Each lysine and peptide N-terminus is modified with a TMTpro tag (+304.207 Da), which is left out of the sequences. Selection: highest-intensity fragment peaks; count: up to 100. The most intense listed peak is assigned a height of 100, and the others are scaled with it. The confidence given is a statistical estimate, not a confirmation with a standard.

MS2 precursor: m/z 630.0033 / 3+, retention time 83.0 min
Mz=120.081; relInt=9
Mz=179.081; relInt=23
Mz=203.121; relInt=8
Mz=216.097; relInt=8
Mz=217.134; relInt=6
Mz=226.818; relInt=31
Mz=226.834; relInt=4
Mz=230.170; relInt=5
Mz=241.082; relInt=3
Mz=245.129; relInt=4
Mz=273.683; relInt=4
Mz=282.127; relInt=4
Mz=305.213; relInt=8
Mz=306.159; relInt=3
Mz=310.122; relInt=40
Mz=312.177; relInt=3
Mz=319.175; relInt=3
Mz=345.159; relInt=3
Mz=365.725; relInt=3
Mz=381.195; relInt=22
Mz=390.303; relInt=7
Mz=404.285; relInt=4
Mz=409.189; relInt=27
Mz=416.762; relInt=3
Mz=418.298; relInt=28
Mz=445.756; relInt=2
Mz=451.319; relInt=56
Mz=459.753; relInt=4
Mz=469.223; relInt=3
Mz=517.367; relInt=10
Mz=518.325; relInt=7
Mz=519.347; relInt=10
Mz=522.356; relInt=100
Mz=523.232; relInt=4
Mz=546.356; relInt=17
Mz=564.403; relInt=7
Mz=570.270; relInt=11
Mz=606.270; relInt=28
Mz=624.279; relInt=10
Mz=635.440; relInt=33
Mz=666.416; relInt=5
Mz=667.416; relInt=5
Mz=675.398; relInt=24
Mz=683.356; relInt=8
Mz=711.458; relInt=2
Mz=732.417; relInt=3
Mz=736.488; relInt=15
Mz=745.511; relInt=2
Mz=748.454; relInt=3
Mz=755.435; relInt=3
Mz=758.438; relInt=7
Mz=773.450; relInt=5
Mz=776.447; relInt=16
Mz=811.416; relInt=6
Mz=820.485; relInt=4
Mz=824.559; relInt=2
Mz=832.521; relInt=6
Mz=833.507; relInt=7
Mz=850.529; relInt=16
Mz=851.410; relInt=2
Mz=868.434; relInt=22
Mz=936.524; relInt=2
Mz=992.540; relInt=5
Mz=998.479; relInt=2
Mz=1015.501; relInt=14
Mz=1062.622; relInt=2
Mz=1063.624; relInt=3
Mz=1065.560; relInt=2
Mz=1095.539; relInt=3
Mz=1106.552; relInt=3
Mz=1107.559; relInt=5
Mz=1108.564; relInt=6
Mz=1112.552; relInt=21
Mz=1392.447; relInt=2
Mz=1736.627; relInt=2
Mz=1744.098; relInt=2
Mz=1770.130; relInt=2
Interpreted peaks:
- y2, 306.159
- y3, 469.223
- y4, 570.270
- y5, 683.356
- y6, 811.416
- y7, 868.434
- y8, 1015.501
- y9, 1112.552
- b1, 418.298
- b2, 546.356
- b3, 675.398
- b4, 776.447
- y7-NH3, 851.410
- y8-NH3, 998.479
- b4-H2O, 758.438
- a1, 390.303
- a4, 748.454
- imm F, 120.081
- cleaved tag, 305.213
Ranking: {"LQETPFGQLTYMR": "firm, 99%"}
Chemical formula: C79[13C]7H135N19[15N]2O24S
Calculated monoisotopic mass: 1886.9885 Da
Precursor error: -0.2 ppm
Matched intensity: 26%
Neutral mass: 1886.988 Da

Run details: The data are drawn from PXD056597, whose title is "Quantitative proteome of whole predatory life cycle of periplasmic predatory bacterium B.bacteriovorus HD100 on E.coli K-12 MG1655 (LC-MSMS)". The material is from Bdellovibrio bacteriovorus HD100. The sample: strain: HD100 and K-12 MG1655; material: cell pellet; genotype: wild type; medium: Ca/HEPES buffer. Proteins were subjected to digestion with trypsin. Measurements were performed with Orbitrap Fusion Lumos as the instrument.